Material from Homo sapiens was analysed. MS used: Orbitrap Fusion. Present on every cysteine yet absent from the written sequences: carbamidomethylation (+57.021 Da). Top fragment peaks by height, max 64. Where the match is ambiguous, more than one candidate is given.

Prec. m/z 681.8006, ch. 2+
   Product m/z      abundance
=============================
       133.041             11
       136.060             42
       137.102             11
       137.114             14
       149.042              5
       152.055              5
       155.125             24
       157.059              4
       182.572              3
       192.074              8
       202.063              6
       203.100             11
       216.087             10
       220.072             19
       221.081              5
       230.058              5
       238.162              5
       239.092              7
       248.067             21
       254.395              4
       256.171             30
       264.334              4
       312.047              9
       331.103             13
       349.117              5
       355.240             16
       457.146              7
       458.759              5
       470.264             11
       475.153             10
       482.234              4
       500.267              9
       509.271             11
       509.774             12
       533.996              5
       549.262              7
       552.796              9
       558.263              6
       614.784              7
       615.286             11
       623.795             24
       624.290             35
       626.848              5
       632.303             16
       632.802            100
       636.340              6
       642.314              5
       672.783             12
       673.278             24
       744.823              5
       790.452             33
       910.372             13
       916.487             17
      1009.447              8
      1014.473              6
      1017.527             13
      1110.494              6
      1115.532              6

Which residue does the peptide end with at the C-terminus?
Lysine, i.e. K.

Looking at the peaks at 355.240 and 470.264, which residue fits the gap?
Spacing 115.024 -> aspartate (D), residue mass 115.027.

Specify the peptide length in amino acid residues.
Residues: 12.

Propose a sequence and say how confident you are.
CSTGS[+79.9663]PSK[+8.0142]DVTK[+8.0142] - 99%

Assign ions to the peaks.
155.125: y1, 256.171: y2, 355.240: y3, 470.264: y4, 790.452: y7, 1014.473: y9, 1115.532: y10, 558.263: y10(2+), 248.067: b2, 349.117: b3, 137.114: y1-H2O, 238.162: y2-H2O, 916.487: y9-H3PO4, 509.271: y10-H3PO4(2+), 549.262: y10-H2O(2+), 552.796: y11-H3PO4(2+), 230.058: b2-H2O, 331.103: b3-H2O, 475.153: b5-H3PO4, 910.372: b9-H3PO4, 1009.447: b10-H3PO4, 1110.494: b11-H3PO4, 133.041: a1, 220.072: a2, 632.802: precursor-H3PO4(2+), 672.783: precursor-H2O(2+), 673.278: precursor-NH3(2+), 636.340: int(PSK[+8.0142]DVT), 509.774: y10-H3PO4(2+)+i

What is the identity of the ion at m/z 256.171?
The peak at m/z 256.171 comes from y2, that is, the last 2 residues (TK), charge 1+.